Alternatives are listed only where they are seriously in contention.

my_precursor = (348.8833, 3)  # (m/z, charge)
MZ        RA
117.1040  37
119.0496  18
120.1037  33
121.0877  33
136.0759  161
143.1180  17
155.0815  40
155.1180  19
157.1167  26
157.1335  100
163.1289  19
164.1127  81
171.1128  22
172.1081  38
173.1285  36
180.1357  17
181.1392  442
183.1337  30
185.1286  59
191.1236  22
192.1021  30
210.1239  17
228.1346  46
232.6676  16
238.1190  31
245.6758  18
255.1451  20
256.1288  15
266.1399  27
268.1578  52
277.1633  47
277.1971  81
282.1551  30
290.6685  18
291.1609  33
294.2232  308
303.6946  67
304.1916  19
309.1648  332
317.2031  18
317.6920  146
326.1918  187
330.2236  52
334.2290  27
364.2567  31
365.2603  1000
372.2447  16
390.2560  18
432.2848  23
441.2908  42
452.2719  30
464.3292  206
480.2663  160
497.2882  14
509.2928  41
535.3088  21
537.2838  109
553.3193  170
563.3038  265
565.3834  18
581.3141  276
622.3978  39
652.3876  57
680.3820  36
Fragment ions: {"181.14": "y(1)+", "294.22": "y(2)+", "365.26": "y(3)+", "183.13": "y(3)++", "464.33": "y(4)+", "232.67": "y(4)++", "622.40": "y(6)+", "441.29": "y(8)++", "326.19": "b(2)+", "480.27": "b(4)+", "581.31": "b(5)+", "291.16": "b(5)++", "680.38": "b(6)+", "163.13": "y(1)-H2O+", "164.11": "y(1)-NH3+", "277.20": "y(2)-NH3+", "432.28": "y(8)-H2O++", "309.16": "b(2)-NH3+", "563.30": "b(5)-H2O+", "282.16": "b(5)-H2O++", "452.27": "a(4)+", "553.32": "a(5)+", "652.39": "a(6)+", "143.12": "internal-VA-CO", "155.08": "internal-PG", "157.13": "internal-AL-CO", "171.11": "internal-VA", "185.13": "internal-AL", "238.12": "internal-PGT-H2O", "256.13": "internal-PGT", "317.20": "internal-R[Label:13C(6)]PG", "136.08": "imm. Y"}
Proposed sequence: YR[Label:13C(6)]PGTVALR[Label:13C(6)] (prob. 0.99)
Calculated monoisotopic mass: 1043.6279 Da | Mass error: +0.2 ppm | Intensity explained: 79%

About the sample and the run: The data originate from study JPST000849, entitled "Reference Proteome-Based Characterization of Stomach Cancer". Origin (species): Homo sapiens. Enzymatic digestion was performed using trypsin. Mass spectrometer Q Exactive, fragmentation HCD.